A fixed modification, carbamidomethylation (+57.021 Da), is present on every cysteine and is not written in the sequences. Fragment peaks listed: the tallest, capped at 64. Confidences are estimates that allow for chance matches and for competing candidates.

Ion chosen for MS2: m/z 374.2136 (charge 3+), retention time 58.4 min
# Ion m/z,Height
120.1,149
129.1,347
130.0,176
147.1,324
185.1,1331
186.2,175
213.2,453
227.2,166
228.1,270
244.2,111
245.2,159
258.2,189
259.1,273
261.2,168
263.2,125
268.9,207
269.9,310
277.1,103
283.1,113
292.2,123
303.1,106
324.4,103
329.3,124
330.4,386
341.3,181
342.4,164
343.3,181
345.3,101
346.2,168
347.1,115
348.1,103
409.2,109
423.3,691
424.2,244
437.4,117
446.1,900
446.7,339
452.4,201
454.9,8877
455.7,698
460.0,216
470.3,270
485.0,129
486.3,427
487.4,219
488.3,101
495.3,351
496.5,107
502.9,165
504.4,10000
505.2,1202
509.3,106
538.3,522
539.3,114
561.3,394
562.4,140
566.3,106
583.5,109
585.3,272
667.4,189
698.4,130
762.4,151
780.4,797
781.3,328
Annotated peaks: y1 = 147.1, y4 = 538.3, y6 = 780.4, y7++ = 454.9, y8++ = 504.4, b2 = 213.2, y1-H2O = 129.1, y2-NH3 = 259.1, y8-H2O++ = 495.3, a2 = 185.1, y7-H2O++ or y7-NH3++ = 446.1, y4 M+1 = 539.3, y6 M+1 = 781.3
Leading candidate: LVKLEDFEK
Posterior probability: 99%
Formula: C52H85N11O16 | Monoisotopic mass: 1119.6176 Da | Mass error: +1.2 ppm | Intensity explained: 69% | Backbone bonds with an ion: 5 of 8 | From protein: Uncharacterized protein (mhp385, Q600R9) | Protein positions: 210-218 | Species: Mesomycoplasma hyopneumoniae | Measured neutral mass: 1119.619 Da

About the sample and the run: Species in the dataset: Mesomycoplasma hyopneumoniae 232 and Mycoplasma feriruminatoris. Whole-proteome label-free shotgun comparison of a slow-growing mycoplasma (M. hyopneumoniae) and a fast-growing one (M. feriruminatoris) to study proteome features linked to growth rate. Cells of each species were grown in their own medium, lysed with urea or SDS buffer, with two biological replicates per condition and species. Sample details: strain: 232; material: cells; medium: Hayflick medium without glucose with 0.5% sodium pyruvate; time: 48 h growth. The protease here was trypsin. Mass spectrometer LTQ Orbitrap Velos, fragmentation CID. Low-resolution MS/MS; allow 0.5 m/z on fragment masses.